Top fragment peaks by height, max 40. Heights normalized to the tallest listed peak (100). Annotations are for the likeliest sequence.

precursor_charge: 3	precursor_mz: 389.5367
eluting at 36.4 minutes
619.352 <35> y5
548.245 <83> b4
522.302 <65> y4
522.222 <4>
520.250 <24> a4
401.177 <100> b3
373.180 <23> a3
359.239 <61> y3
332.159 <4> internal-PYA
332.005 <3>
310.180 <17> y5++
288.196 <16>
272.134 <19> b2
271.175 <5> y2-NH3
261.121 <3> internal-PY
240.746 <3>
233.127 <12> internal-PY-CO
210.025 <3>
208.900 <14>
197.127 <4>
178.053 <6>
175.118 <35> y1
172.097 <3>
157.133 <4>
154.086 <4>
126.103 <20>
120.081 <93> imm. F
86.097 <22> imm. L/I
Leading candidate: RDEFPYAIR 99%
Precursor mass error: +0.2 ppm
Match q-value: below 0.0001
Protein match: Polyribonucleotide nucleotidyltransferase (pnp, A0A9R0UBP2)
Measured neutral mass: 1165.588 Da
Residues whose order the peaks leave open: R1-D2, A7-I8

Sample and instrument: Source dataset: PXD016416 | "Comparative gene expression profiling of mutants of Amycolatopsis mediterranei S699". The sample was taken from Amycolatopsis mediterranei S699. The sample: material: cells. For digestion, trypsin was used. Instrument: Q Exactive.